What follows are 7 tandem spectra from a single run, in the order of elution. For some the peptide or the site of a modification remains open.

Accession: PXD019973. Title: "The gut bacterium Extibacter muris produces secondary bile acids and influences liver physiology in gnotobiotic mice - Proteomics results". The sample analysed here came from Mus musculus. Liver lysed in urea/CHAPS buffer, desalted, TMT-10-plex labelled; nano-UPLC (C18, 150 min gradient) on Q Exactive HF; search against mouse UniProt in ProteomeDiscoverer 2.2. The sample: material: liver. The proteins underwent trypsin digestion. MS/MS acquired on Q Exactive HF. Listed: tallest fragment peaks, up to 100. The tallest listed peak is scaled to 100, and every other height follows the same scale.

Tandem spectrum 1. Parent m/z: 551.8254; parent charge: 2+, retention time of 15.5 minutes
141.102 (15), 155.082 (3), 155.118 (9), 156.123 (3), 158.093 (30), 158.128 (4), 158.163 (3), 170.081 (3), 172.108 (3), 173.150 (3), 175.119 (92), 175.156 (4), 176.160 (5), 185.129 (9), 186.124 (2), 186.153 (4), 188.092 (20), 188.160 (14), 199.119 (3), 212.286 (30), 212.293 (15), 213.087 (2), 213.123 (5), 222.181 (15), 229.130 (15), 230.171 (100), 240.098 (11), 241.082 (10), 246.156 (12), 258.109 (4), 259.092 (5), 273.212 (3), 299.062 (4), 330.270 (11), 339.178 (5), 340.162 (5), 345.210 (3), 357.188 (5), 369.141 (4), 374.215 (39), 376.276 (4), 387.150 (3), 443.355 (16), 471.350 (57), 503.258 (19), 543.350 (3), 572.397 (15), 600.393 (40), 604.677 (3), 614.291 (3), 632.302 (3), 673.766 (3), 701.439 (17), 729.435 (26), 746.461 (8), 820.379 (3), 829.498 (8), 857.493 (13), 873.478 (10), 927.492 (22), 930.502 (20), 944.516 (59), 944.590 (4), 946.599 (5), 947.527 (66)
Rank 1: K(+229.16)LEEQAR, favoured
Explained peaks:
230.171  tag ion
175.119  y1
471.350  b2
600.393  b3
374.215  y3
158.093  y1-NH3
729.435  b4
503.258  y4
701.439  a4
443.355  a2
572.397  a3
229.130  y2-NH3
857.493  b5
246.156  y2
330.270  a1
240.098  internal-EQ-H2O
241.082  internal-EE-H2O
829.498  a5
259.092  internal-EE
357.188  y3-NH3
369.141  internal-EEQ-H2O
258.109  internal-EQ
387.150  internal-EEQ
632.302  y5
614.291  y5-H2O

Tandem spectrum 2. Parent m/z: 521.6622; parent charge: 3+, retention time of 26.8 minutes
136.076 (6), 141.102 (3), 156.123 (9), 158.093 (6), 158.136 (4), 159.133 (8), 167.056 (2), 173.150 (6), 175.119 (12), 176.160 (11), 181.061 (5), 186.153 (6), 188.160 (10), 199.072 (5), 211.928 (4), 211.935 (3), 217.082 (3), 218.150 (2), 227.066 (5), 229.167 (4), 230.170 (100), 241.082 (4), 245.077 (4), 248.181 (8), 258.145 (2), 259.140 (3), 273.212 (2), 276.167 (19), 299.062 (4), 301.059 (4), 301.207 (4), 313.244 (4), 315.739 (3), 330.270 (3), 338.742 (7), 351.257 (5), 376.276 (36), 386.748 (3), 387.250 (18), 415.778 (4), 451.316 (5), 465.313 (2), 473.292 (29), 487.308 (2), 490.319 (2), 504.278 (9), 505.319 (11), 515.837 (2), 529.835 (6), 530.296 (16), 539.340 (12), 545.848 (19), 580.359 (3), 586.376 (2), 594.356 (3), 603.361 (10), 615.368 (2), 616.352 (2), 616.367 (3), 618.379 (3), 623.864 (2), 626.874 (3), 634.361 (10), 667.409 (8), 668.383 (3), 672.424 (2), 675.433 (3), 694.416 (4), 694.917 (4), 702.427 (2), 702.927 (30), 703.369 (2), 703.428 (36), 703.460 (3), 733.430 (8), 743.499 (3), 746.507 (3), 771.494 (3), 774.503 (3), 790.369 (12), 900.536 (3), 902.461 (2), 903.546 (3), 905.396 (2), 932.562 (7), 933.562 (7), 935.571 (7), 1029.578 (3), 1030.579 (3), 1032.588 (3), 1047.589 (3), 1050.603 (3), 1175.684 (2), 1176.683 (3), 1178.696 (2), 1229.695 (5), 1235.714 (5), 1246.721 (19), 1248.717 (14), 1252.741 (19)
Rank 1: K(+229.16)DK(+229.16)VEEK(+229.16), uncertain or (+229.16)-KDK(+229.16)VEEK(+229.16), outside chance
Explained peaks (first sequence):
230.170  tag ion
376.276  y1
473.292  b2
545.848  y5 2+
505.319  y2
634.361  y3
603.361  y6 2+
733.430  y4
529.835  b5 2+
415.778  b3 2+
594.356  b6 2+
330.270  a1
487.308  y2-H2O
616.352  y3-H2O
465.313  b4 2+

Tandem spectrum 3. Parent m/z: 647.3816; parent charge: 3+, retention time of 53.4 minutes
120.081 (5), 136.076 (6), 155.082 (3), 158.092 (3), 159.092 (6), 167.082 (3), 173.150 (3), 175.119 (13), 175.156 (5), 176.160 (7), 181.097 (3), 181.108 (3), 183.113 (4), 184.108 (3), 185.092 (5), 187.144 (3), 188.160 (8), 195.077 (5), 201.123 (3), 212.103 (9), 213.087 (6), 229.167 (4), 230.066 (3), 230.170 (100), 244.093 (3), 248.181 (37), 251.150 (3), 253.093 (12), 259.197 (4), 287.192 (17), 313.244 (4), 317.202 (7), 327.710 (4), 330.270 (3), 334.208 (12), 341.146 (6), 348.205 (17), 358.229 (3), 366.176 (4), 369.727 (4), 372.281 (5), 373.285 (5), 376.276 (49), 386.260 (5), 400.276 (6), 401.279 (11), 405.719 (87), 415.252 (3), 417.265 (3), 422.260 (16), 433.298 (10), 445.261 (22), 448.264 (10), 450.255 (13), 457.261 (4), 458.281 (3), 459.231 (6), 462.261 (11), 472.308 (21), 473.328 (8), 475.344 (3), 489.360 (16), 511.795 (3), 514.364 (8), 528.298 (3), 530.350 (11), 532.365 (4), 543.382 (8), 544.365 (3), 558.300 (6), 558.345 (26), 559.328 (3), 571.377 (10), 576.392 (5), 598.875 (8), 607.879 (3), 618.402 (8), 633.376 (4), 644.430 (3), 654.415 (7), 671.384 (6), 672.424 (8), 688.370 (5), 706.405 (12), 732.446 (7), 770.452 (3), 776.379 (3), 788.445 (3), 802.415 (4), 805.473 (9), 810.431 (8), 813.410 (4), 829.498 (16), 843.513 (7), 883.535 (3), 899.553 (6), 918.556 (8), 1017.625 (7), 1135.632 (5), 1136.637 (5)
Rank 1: K(+229.16)NVTLNPDPNEIK(+229.16), probable
Explained peaks:
230.170  tag ion
376.276  y1
472.308  b2
489.360  y2
829.498  y5
571.377  b3
543.382  a3
672.424  b4
618.402  y3
732.446  y4
654.415  b4-H2O
899.553  b6
327.710  b4-H2O 2+
330.270  a1
415.252  y5 2+
644.430  a4

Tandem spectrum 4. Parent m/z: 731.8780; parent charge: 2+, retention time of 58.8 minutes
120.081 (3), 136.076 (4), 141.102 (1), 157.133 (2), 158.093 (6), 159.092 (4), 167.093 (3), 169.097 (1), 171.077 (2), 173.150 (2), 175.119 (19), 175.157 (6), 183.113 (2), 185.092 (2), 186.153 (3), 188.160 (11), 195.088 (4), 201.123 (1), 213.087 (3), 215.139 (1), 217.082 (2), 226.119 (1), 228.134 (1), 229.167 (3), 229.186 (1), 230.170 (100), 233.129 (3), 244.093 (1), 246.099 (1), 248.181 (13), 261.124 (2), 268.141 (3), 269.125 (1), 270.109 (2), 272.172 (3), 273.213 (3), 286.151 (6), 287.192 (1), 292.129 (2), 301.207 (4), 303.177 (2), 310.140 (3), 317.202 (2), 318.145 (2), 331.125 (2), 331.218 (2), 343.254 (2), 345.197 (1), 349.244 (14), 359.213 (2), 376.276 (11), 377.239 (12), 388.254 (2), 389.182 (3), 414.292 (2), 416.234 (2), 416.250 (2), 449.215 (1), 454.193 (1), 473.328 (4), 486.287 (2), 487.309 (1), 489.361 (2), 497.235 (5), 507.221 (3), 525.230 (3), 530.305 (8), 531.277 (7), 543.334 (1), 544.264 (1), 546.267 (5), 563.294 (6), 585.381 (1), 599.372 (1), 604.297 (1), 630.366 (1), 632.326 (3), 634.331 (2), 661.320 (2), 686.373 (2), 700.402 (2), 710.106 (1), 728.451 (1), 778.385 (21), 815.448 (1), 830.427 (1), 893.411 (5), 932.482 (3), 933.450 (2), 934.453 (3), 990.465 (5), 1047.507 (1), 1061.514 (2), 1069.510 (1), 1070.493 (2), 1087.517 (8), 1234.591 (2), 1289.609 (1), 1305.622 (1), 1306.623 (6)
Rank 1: (+229.16)-WDTVSN(+0.98)QVQR, probable
Explained peaks:
230.170  tag ion
175.119  y1
530.305  y4
531.277  b2
158.093  y1-NH3
286.151  y2-NH3
159.092  W immonium
632.326  b3
932.482  y8
303.177  y2
388.254  a1
416.250  b1
933.450  b6
1061.514  b7
1047.507  y9

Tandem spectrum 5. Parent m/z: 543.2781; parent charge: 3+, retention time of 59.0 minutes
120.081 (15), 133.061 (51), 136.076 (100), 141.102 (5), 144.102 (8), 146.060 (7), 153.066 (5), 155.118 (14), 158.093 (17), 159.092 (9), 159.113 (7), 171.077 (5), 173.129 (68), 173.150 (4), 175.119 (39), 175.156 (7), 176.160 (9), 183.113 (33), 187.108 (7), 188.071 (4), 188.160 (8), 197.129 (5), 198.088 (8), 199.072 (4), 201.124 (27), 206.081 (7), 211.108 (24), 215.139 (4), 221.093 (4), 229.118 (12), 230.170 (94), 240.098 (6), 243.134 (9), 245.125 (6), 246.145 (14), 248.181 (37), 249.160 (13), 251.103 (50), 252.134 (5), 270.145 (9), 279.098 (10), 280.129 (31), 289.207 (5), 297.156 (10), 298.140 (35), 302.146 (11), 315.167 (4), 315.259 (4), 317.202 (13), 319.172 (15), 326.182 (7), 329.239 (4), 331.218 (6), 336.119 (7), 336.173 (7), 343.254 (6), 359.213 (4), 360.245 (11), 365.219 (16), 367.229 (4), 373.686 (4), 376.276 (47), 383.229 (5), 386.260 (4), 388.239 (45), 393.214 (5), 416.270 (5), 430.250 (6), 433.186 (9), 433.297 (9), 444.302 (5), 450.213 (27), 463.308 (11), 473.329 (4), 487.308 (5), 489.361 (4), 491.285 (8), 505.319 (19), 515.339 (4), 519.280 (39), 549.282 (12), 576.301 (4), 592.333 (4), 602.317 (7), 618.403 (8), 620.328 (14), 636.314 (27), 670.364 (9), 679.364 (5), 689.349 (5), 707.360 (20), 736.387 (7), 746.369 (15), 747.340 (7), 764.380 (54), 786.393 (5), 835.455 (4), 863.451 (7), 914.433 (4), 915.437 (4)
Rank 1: (+229.16)-SAMTSGVQSVMGSR selected as M+1, probable
Explained peaks:
230.170  tag ion
764.380  b6
388.239  b2
175.119  y1
519.280  b3
636.314  y6
450.213  y4
707.360  b5
158.093  y1-NH3
746.369  b6-H2O
319.172  y3
620.328  b4
317.202  b1
549.282  y5
360.245  a2
302.146  y3-NH3
297.156  internal-VQS-H2O
433.186  y4-NH3
491.285  a3
602.317  b4-H2O
736.387  a6
747.340  y7-NH3
863.451  b7
245.125  y2-NH3
689.349  b5-H2O
679.364  a5
289.207  a1
835.455  a7
315.167  internal-VQS
373.686  y7-H2O 2+
592.333  a4

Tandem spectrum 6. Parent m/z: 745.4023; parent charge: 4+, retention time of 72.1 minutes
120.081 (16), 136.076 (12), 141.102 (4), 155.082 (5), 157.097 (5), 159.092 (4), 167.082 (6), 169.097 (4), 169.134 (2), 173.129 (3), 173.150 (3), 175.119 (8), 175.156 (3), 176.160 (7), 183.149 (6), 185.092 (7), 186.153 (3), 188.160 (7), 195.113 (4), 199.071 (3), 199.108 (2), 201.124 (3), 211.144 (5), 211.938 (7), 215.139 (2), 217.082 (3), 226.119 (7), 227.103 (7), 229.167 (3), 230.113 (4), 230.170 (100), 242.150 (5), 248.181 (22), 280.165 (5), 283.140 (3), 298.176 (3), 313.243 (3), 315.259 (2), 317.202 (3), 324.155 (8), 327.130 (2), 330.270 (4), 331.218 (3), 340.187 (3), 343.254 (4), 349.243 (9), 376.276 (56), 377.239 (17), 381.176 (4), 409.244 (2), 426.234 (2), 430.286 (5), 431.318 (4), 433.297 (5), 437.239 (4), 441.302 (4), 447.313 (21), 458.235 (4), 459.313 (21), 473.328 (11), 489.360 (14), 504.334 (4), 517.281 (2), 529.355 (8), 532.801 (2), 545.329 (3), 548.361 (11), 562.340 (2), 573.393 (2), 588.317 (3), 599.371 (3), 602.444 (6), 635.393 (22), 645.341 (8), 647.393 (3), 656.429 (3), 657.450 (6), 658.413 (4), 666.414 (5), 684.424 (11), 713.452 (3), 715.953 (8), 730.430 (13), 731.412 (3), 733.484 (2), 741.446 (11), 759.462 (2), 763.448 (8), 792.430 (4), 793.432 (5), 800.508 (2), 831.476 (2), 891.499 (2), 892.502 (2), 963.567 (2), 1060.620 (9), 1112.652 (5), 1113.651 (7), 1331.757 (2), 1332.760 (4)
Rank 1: K(+229.16)TPQGPPEIYSDTQFPSLQSTAK(+229.16), favoured or (+229.16)-KTPQGPPEIYSDTQFPSLQSTAK(+229.16), outside chance
Explained peaks (first sequence):
230.170  tag ion
376.276  y1
635.393  y4
459.313  b2
447.313  y2
120.081  F immonium
136.076  Y immonium
741.446  b5
548.361  y3
684.424  b4
1060.620  y8
763.448  y5
324.155  internal-PPE
666.414  b4-H2O
280.165  internal-PSL-H2O
430.286  y2-NH3
381.176  internal-GPPE
431.318  a2
437.239  internal-PPEI
330.270  a1
441.302  b2-H2O
298.176  internal-PSL
713.452  a5
656.429  a4
283.140  internal-PQG
340.187  internal-PEI
963.567  y7
532.801  b8 2+
426.234  internal-PSLQ

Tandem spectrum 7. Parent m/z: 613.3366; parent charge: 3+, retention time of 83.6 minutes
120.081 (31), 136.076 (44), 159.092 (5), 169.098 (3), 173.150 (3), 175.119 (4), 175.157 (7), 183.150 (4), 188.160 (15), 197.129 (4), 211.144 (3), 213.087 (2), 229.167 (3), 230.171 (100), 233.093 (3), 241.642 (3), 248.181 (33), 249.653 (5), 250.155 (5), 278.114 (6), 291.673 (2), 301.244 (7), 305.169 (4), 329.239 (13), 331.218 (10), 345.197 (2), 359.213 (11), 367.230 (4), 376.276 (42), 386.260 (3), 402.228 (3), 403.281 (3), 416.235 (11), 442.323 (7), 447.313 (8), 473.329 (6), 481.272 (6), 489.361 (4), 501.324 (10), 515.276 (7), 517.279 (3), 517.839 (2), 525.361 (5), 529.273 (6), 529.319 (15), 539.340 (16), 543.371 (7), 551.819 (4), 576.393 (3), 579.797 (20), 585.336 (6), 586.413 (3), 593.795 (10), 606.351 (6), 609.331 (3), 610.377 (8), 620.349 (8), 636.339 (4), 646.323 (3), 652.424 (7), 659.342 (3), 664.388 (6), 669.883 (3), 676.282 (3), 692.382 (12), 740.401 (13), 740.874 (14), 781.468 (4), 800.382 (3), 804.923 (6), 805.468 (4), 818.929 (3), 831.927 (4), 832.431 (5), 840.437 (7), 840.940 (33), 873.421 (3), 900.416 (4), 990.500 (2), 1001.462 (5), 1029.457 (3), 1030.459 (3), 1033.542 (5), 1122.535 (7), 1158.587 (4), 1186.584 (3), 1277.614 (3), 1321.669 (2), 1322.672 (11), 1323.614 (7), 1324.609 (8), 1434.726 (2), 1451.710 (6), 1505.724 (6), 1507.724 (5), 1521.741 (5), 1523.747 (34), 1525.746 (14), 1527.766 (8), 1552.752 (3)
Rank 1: (+229.16)-EGLYITEEIYK(+229.16) plus a sodium ion in place of a proton (+21.982 Da), site not determined, probable
Explained peaks:
230.171  tag ion
136.076  Y immonium
376.276  y1
539.340  y2
529.319  b3
740.401  y10 2+
692.382  b4
416.235  b2
359.213  b1
331.218  a1
501.324  a3
652.424  y3
664.388  a4
1033.542  y6
805.468  b5
1158.587  a8
781.468  y4
517.279  y6 2+
1186.584  b8